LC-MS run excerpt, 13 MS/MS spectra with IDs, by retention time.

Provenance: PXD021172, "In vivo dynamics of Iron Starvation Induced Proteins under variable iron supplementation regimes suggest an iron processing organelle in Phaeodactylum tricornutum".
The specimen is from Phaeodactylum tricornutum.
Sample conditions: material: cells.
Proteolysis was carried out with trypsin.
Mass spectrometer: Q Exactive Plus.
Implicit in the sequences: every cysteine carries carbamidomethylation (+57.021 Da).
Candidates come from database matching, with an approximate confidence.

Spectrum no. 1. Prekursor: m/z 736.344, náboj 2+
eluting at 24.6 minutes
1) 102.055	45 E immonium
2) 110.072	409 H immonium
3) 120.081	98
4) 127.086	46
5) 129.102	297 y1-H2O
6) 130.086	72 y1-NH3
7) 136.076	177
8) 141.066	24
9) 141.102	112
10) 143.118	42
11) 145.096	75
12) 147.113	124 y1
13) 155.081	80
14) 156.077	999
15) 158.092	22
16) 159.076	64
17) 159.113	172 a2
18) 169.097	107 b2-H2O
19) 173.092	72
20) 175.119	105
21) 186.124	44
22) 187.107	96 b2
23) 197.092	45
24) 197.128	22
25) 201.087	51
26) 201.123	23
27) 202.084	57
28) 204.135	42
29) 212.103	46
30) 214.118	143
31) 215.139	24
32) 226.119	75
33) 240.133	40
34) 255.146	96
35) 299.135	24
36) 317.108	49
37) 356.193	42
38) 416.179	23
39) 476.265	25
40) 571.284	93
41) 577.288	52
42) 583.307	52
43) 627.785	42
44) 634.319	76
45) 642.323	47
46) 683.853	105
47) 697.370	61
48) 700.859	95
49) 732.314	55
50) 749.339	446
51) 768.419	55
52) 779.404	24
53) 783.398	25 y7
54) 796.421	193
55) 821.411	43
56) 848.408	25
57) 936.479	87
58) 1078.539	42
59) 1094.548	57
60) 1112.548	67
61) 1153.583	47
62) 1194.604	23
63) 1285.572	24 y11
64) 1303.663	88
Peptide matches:
  SVSNDWEEHAAVK [fairly high, 90%]

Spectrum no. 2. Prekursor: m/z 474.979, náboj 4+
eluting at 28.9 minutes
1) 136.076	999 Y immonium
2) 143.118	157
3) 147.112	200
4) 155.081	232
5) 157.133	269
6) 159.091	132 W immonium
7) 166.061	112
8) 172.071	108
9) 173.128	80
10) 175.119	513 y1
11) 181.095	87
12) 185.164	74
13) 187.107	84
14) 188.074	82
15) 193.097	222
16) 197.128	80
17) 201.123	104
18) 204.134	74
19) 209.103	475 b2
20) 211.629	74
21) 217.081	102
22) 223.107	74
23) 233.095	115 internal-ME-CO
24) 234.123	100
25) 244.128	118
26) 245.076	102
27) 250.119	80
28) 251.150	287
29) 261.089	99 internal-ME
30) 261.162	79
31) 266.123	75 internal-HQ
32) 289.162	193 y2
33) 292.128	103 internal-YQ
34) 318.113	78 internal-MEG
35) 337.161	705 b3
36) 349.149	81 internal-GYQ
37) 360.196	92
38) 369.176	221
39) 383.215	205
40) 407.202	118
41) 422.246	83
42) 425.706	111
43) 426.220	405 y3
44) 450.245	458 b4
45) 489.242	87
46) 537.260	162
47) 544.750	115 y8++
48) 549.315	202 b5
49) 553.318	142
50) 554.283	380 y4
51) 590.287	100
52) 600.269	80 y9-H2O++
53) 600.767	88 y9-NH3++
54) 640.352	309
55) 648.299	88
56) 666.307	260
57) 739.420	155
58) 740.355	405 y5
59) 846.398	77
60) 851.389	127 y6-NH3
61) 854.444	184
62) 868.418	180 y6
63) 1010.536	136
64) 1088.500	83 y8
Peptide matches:
  AHQLVMEGYQWQHNR [high, 99%]

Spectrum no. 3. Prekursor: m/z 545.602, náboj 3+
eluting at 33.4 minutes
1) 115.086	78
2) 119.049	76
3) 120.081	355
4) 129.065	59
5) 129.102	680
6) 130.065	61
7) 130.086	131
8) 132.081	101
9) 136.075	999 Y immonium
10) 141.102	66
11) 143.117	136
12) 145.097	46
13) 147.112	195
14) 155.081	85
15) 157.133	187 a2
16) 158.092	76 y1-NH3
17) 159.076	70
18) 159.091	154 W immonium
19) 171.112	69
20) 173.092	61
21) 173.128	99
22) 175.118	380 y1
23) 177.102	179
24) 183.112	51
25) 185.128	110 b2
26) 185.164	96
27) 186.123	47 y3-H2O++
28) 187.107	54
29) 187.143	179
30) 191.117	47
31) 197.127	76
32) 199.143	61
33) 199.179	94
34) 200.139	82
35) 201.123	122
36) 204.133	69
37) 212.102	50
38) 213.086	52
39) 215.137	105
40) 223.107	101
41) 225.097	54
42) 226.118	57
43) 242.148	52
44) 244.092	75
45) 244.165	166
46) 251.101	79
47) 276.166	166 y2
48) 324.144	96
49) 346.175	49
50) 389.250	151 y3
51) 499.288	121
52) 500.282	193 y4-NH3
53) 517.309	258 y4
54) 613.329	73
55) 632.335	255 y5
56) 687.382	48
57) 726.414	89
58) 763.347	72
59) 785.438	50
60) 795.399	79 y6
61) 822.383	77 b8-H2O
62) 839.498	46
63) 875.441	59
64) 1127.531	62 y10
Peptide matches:
  LAWHSSGTYDQITR [high, 99%]

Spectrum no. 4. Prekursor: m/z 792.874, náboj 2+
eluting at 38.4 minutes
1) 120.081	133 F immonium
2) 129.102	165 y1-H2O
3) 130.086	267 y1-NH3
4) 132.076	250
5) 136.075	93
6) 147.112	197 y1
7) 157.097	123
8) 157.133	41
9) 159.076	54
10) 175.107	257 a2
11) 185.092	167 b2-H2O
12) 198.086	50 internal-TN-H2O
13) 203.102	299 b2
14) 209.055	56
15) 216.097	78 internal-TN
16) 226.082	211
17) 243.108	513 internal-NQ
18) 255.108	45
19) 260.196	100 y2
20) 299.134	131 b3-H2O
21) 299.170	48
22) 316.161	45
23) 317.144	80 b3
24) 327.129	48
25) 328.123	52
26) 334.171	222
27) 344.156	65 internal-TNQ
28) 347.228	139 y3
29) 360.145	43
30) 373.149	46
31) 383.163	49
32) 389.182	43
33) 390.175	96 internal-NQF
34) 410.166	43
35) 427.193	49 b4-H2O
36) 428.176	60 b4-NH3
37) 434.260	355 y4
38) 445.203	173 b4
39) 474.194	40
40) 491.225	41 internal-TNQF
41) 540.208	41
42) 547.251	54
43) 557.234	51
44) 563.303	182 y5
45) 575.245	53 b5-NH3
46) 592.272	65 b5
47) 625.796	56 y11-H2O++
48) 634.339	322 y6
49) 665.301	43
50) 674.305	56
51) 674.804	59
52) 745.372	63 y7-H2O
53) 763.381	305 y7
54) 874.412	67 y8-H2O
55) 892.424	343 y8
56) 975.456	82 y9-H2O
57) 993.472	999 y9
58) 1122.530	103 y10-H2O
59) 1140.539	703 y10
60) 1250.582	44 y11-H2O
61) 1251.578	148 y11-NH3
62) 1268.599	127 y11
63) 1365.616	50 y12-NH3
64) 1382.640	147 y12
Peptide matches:
  TTNQFTEEAESSLK [high, 99%]

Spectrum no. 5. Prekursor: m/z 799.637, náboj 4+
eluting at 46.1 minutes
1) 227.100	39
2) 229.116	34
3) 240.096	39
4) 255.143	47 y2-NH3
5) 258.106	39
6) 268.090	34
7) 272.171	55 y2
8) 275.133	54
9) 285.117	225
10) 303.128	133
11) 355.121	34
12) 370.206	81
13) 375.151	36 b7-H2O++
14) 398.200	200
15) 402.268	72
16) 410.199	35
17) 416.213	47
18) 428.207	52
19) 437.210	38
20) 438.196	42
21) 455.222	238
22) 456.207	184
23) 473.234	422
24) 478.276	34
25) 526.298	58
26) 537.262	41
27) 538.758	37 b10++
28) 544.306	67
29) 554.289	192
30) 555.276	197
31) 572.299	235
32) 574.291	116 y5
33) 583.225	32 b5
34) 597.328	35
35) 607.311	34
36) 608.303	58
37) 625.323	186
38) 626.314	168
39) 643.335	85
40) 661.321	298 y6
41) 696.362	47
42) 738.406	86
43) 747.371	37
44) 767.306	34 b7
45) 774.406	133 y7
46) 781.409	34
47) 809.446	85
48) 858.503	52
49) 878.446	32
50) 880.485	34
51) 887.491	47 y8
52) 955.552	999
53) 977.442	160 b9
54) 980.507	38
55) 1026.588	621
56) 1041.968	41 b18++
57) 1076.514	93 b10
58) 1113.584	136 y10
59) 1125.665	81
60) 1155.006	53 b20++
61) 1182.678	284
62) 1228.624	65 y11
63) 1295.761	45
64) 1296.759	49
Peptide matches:
  NSHPM(ox)PSPLVEQDIDYKDPELLSTSNPR [fairly high, 90%]

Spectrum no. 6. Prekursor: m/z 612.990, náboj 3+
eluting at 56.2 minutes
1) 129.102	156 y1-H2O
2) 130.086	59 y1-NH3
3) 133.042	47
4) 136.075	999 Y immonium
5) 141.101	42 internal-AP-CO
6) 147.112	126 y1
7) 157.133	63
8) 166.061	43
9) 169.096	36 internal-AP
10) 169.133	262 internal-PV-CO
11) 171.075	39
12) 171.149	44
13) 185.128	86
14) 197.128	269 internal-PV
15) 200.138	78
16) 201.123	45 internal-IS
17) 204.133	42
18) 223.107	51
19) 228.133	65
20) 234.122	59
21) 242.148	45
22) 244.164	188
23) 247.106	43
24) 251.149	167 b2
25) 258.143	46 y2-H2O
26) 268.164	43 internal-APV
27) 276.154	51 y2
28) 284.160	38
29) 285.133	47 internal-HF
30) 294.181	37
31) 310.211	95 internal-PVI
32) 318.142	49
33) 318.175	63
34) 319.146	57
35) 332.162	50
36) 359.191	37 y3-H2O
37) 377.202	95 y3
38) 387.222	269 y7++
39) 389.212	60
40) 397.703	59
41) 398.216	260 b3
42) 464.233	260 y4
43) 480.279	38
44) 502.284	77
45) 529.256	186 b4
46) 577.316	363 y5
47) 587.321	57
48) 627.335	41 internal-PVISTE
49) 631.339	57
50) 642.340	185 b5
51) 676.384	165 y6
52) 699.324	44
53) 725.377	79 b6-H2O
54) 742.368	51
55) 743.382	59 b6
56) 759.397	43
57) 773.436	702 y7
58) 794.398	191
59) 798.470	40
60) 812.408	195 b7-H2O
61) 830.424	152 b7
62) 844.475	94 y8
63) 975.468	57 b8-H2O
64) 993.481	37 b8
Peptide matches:
  IHFMLTSYAPVISTEK [high, 99%]
Probably co-isolated: LAM(ox)LAAAGCMAQELANGK, 3+, precursor 612.63. Ions: 185.128 = b2, 204.133 = y2, 318.175 = y3, 332.162 = b3, 389.212 = y4, 587.321 = b6, 631.339 = y6, 759.397 = y7

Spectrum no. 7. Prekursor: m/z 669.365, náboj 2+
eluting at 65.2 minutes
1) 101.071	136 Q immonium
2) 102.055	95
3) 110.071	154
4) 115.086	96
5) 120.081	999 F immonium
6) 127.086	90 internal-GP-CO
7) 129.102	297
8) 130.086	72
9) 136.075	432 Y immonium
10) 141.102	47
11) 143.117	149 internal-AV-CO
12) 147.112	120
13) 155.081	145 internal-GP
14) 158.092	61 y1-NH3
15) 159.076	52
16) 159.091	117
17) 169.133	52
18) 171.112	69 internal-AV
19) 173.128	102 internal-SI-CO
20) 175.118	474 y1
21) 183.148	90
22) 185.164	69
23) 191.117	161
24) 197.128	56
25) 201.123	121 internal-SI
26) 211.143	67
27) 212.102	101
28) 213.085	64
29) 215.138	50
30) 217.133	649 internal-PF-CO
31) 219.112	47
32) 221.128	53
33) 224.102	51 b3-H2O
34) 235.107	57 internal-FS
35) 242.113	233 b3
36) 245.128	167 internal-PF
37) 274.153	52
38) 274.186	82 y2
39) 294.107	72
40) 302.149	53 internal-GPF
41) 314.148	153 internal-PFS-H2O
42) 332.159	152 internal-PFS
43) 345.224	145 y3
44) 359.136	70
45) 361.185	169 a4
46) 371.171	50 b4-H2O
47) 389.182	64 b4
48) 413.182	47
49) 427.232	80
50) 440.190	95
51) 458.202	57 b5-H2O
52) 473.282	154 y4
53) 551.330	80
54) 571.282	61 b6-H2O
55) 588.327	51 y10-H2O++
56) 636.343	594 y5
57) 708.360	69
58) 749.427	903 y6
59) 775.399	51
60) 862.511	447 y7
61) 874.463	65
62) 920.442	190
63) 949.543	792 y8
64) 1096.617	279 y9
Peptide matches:
  SGPFSILYQAVR [high, 99%]

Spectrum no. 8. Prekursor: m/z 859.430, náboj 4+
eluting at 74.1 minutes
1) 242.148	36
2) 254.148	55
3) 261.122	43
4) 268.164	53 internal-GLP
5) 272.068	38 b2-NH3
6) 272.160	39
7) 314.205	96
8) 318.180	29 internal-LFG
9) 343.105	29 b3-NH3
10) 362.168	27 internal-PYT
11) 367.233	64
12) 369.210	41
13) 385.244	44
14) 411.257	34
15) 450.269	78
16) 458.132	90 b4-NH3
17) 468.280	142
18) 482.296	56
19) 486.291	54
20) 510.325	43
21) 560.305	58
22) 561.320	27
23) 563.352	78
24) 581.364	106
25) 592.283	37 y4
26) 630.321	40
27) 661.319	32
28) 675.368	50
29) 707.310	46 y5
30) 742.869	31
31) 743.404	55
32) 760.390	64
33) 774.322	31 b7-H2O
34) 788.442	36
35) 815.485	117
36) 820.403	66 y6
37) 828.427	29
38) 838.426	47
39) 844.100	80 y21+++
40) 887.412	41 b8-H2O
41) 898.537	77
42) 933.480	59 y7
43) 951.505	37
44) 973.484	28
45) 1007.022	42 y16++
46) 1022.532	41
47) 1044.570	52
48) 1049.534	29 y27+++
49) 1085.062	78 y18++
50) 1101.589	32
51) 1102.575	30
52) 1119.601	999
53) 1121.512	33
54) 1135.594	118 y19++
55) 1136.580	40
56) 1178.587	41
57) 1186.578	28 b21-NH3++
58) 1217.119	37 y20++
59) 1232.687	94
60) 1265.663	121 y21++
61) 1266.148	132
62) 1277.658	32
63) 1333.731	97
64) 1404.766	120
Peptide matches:
  QCADLFGLPYTGVIDRPDLQEILIDECRK [fairly high, 90%]

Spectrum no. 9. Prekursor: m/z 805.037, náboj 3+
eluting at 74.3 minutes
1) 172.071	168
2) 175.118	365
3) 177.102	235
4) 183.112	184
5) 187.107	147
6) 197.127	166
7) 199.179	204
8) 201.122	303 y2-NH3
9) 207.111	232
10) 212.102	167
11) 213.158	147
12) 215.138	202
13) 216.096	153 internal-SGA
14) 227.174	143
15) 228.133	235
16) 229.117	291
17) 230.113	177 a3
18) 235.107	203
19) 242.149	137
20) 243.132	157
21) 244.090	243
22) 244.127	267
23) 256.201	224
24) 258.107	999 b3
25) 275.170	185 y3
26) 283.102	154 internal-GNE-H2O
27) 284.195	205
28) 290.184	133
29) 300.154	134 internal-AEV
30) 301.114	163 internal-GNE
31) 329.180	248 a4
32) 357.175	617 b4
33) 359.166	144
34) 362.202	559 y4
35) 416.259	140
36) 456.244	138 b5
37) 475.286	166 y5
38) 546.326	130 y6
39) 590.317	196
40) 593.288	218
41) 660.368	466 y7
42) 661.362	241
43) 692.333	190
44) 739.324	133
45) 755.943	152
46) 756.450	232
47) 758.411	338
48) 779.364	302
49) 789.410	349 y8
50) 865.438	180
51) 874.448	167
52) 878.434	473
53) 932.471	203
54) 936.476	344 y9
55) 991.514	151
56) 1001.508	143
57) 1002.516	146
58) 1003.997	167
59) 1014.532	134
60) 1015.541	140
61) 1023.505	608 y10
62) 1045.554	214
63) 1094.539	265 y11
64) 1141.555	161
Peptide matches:
  GAEVVDFDWGNEASFENALSGAK [high, 99%]

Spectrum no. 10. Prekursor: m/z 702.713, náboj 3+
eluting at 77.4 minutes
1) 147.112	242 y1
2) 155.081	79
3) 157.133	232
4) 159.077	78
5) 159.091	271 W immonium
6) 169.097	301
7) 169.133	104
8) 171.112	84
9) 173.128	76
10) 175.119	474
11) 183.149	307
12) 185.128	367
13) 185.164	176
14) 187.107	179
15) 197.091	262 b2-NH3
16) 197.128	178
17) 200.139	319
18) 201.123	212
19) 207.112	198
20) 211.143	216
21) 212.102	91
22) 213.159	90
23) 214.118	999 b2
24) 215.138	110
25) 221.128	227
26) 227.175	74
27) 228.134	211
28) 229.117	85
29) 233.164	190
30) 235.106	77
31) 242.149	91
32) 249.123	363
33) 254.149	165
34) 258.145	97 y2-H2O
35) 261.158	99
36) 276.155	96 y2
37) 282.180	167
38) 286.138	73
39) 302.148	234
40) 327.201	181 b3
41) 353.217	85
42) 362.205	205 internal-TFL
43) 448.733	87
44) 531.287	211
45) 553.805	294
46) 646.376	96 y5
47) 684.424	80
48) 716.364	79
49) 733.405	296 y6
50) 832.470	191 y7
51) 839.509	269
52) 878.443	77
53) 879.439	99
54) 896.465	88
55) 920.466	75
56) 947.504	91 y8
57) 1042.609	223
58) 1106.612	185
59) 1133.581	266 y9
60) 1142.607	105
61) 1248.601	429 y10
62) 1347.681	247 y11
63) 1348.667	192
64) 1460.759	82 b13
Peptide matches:
  VNLATFLVDWDVSKIEEK [fairly high, 90%]

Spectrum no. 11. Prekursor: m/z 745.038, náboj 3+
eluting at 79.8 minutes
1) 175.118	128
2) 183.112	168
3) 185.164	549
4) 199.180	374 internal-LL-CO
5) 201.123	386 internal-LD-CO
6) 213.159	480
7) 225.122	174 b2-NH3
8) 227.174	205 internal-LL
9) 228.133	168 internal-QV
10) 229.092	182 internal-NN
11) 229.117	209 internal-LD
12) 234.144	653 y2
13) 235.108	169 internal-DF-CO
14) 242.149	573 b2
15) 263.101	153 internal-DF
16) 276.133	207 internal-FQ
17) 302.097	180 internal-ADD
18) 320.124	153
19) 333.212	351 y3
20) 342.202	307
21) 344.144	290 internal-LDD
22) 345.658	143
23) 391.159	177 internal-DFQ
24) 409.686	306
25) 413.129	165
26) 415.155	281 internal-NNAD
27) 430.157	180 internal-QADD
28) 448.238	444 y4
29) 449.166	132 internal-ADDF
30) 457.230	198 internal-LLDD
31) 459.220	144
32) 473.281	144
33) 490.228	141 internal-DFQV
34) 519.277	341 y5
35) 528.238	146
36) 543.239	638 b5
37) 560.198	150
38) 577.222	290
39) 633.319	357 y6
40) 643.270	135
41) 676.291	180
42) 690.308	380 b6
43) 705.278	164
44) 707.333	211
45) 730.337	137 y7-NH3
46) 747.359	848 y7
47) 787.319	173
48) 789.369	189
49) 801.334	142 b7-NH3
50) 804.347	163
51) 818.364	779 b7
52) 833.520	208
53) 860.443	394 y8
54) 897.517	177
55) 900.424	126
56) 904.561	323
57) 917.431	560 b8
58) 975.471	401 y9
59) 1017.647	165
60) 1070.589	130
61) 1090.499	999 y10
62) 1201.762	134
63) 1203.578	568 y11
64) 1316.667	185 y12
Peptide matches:
  IQADDFQVLLDDINNADVSK [high, 99%]
Probably co-isolated: VLEVPETHQALIAGLLYLVR, 3+, precursor 745.44. Ions: 175.118 = y1, 213.159 = b2, 342.202 = b3, 833.520 = y7, 904.561 = y8, 1017.647 = y9, 1201.762 = y11

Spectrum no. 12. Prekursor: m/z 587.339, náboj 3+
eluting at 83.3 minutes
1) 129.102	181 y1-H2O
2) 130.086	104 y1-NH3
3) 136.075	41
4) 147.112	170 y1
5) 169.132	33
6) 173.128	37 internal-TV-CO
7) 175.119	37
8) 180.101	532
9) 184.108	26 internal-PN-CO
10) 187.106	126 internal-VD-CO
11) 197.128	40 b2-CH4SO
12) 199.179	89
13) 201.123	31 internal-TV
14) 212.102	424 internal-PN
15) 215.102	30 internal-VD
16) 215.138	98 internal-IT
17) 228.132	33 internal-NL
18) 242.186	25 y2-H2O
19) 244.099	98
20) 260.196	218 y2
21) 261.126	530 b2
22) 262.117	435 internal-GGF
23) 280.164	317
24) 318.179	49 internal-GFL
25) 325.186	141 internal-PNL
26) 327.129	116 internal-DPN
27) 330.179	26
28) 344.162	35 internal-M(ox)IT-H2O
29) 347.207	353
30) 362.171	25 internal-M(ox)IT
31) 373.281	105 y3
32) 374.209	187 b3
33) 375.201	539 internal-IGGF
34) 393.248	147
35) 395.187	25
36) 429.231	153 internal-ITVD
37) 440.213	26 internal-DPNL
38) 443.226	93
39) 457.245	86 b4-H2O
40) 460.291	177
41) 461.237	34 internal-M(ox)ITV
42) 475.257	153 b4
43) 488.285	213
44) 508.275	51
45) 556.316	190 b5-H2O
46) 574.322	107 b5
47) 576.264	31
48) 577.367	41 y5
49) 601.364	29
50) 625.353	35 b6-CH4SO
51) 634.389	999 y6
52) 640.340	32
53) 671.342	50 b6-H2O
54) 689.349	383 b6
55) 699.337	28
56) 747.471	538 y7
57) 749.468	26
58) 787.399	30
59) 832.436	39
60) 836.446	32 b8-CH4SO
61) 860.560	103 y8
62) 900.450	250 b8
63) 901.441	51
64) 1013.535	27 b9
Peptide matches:
  LM(ox)ITVDPNLIGGFLIK [high, 99%]

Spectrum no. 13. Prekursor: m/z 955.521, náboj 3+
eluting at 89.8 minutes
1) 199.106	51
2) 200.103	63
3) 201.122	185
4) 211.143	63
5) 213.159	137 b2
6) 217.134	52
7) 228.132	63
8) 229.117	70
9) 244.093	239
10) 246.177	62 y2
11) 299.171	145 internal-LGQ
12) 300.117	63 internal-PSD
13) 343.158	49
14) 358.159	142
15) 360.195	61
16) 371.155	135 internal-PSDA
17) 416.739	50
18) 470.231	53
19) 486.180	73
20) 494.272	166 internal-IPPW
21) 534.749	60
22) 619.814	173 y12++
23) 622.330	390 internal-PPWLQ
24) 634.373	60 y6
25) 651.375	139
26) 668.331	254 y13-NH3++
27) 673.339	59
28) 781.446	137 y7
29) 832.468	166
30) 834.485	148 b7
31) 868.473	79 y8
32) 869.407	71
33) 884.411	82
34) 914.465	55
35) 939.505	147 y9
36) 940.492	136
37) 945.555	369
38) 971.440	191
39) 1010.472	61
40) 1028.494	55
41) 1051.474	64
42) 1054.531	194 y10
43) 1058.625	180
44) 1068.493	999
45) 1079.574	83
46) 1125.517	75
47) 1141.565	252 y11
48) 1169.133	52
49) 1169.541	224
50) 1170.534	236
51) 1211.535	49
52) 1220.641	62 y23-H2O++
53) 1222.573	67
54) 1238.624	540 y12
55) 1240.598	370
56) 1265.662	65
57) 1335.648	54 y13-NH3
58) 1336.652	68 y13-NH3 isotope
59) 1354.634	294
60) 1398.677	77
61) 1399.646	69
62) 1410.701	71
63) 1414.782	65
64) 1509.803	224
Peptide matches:
  VIPPWLQPLLLGQGNPSDASFTSSIVK [fairly high, 90%]